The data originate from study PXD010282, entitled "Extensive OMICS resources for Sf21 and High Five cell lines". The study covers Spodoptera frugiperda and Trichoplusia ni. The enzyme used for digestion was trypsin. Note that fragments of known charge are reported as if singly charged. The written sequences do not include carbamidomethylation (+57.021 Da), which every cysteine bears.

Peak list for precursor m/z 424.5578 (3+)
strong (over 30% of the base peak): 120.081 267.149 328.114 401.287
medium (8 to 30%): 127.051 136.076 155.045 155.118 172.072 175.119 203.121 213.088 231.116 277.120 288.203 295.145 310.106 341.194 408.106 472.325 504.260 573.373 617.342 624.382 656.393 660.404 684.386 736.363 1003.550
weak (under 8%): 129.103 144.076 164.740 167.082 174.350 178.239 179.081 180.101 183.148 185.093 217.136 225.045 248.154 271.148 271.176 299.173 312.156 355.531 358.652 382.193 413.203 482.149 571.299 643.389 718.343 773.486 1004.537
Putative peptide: GNPDDLSTAILR
P(correct): 0.99
Modified residues: none
Molecular formula: C53H90N16O20
Mass error: -0.1 ppm
Explained intensity: 34%
Measured neutral mass: 1270.652 Da
Matched peaks:
mz,ion
144.076,a2
155.045,b2-NH3
172.072,b2
175.119,y1
271.176,y2-NH3
288.203,y2
328.114,internal-PDD
401.287,y3
472.325,y4
482.149,b5-NH3
573.373,y5
660.404,y6
773.486,y7
1003.550,y9